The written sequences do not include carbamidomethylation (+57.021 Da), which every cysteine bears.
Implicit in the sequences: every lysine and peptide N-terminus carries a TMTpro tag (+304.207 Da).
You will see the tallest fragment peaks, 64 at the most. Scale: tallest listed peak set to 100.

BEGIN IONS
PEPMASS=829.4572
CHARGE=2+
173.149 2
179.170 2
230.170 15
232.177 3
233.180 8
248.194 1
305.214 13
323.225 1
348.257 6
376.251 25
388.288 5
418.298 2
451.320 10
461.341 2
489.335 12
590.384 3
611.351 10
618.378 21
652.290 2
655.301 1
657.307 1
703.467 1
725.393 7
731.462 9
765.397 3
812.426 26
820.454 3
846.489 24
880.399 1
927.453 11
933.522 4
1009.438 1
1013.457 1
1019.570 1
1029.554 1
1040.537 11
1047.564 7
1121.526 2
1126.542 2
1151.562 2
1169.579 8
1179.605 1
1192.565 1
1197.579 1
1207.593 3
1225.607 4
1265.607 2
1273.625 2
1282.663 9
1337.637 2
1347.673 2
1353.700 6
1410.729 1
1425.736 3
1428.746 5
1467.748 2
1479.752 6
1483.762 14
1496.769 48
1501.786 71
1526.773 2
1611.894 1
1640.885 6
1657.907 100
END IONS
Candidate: ALELDSNCK 0.99
Theoretical neutral mass: 1656.9002 Da; Mass error: -0.2 ppm; Matched intensity: 59%; Bond coverage: 8 of 8; From protein: Stress-induced-phosphoprotein 1 (STIP1, A0A9F2R3D1); Protein positions: 454-462; Neutral mass: 1656.900 Da; Stretches of unproven order: none
Peak labels: {"305.214": "intact tag", "348.257": "a1+", "376.251": "b1+", "451.320": "y1+", "461.341": "a2+", "489.335": "b2+", "590.384": "a3+", "611.351": "y2+", "618.378": "b3+", "703.467": "a4+", "725.393": "y3+", "731.462": "b4+", "812.426": "y4+", "820.454": "precursor-H2O++", "846.489": "b5+", "927.453": "y5+", "933.522": "b6+", "1019.570": "a7+", "1029.554": "b7-H2O+", "1040.537": "y6+", "1047.564": "b7+", "1151.562": "y7-H2O+", "1169.579": "y7+", "1179.605": "a8+", "1207.593": "b8+", "1282.663": "y8+", "1657.907": "precursor+"}

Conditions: The sample was prepared from Python bivittatus. Experimental condition: material: heart ventricle tissue; mixed: pooled feeding timepoints (TMT multiplex). Digest: trypsin. Spectrometer: Q Exactive HF-X. Charge deconvolution was applied to those fragments whose charge was readable.